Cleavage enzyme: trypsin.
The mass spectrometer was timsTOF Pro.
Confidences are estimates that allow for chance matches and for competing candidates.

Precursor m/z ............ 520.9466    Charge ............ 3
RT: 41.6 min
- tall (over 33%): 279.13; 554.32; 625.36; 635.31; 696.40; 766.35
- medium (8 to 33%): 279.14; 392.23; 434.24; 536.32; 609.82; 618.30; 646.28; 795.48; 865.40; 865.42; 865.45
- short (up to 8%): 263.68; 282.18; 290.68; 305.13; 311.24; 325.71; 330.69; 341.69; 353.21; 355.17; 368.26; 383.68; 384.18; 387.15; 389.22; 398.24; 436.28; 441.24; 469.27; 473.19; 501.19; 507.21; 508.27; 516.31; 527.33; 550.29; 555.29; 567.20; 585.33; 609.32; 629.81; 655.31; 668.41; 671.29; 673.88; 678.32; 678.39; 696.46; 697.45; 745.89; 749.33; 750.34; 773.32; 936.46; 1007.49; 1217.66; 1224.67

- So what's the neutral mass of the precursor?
  From (m/z − 1.00728) × 3 we get 1559.818 Da.

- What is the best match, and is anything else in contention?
  ASGKPIAAVMNSWTK
Conf.: very strong

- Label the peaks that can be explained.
  282.18: int. PIA | 353.21: int. PIAA | 383.68: y6²⁺ | 398.24: b9²⁺ | 434.24: y3 | 441.24: b5 | 536.32: b6-H2O | 554.32: b6 | 555.29: b12-H2O²⁺ | 609.32: y11²⁺ | 609.82: y11²⁺ isotope | 618.30: y5-NH3 | 625.36: b7 | 635.31: y5 | 668.41: a8 | 678.39: b8-H2O | 696.40: b8 | 749.33: y6-NH3 | 766.35: y6 | 795.48: b9 | 865.42: y7 | 936.46: y8 | 1007.49: y9

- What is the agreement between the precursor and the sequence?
  Error in ppm: +3.2 (calculated m/z 520.9449).

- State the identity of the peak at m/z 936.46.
  The ion y8 accounts for m/z 936.46: the last 8 residues (AVMNSWTK), charge 1+.